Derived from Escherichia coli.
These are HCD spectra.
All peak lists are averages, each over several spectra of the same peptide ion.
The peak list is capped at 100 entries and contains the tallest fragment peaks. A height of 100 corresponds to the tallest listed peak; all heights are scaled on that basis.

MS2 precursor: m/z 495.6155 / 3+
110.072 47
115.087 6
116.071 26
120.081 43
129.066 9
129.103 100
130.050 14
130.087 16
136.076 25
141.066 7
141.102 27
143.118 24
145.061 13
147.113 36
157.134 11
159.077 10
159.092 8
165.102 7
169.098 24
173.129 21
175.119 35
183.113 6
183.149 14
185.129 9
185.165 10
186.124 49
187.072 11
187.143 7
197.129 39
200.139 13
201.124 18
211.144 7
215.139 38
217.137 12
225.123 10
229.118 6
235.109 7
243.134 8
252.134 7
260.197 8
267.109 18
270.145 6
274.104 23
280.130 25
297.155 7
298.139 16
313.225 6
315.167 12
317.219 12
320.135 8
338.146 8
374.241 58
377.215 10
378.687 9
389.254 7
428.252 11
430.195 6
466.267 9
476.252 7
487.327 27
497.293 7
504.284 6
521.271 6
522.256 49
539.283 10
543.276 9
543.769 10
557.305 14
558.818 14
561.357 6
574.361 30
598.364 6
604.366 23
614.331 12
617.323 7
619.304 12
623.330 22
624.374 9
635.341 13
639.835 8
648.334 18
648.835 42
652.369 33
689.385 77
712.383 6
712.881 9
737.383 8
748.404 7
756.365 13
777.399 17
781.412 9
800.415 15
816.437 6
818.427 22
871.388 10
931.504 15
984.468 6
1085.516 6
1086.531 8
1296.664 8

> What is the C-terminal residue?
K, that is, lysine.

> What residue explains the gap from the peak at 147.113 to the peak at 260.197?
With a residue mass of 113.084, leucine or isoleucine (L/I) matches the gap of 113.084.

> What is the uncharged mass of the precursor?
1483.825 Da, from (m/z − 1.00728) × 3.

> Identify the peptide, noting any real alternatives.
GKEIAVDDGILGGLK
Certainty: 99%

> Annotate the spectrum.
y1 = 147.11 | y2 = 260.20 | y3 = 317.22 | y4 = 374.24 | y5 = 487.33 | b2 = 186.12 | b3 = 315.17 | b4 = 428.25 | y1-H2O = 129.10 | y1-NH3 = 130.09 | b2-NH3 = 169.10 | b3-H2O = 297.16 | b3-NH3 = 298.14